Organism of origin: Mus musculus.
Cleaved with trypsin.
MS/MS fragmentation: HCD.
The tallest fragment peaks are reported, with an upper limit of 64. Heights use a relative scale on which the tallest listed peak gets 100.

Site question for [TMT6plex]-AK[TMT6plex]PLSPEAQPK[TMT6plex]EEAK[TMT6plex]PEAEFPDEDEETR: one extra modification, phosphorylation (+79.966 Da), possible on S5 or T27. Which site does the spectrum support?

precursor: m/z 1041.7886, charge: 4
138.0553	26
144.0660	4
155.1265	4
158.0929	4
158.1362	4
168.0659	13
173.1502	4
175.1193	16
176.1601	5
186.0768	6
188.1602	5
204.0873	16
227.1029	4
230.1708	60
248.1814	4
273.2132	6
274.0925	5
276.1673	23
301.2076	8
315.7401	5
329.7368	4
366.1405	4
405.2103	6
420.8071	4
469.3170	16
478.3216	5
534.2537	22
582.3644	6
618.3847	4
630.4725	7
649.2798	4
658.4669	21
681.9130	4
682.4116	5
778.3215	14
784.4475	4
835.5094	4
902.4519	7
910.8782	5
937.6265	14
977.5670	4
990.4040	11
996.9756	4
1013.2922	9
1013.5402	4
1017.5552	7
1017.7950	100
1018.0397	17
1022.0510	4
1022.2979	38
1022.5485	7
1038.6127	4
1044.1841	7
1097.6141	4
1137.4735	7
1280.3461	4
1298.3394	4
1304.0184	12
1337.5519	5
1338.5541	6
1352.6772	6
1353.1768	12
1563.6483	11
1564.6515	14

Placement on S5 fits y2 at 276.1673, y4 at 534.2537 and y6 at 778.3215; placement on T27 does not. Site = S5; peptide = [TMT6plex]-AK[TMT6plex]PLS[Phospho]PEAQPK[TMT6plex]EEAK[TMT6plex]PEAEFPDEDEETR.

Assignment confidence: 99%
What each peak is: 158.0929 y1-NH3, 175.1193 y1, 230.1708 tag ion, 273.2132 a1, 276.1673 y2, 301.2076 b1, 329.7368 b2++, 405.2103 y3, 469.3170 b5-H3PO4++, 534.2537 y4, 582.3644 b7-H3PO4++, 630.4725 a2, 649.2798 y5, 658.4669 b2, 681.9130 b9-H3PO4++, 682.4116 b9-H3PO4++ iso1, 778.3215 y6, 784.4475 internal PK[TMT6plex]EEA, 937.6265 b5-H3PO4, 990.4040 y8, 1137.4735 y9, 1337.5519 y11, 1338.5541 y11 iso1, 1352.6772 y19++, 1353.1768 y19++ iso1, 1563.6483 y13, 1564.6515 y13 iso1